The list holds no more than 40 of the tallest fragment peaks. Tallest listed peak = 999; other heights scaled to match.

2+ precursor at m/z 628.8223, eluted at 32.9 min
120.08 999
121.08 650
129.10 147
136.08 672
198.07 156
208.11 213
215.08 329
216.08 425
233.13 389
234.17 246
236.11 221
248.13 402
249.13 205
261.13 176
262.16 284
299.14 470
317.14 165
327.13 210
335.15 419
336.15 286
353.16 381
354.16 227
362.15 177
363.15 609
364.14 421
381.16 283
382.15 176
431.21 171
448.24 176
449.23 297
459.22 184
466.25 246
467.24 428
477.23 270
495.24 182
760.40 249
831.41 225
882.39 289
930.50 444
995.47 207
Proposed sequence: YYGISQIEQR
Chance of being right: 60%
Observed mass: 1255.630 Da
Fragment annotation: 136.08 is immonium Y, 299.14 is a2, 930.50 is y8, 760.40 is y6, 327.13 is b2

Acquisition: The sample originates from Arabidopsis thaliana. The sample: strain: Col-0; genotype: wild type; treatment: 15N metabolic labelling. Digested with trypsin. Setup: Orbitrap Exploris 240, HCD.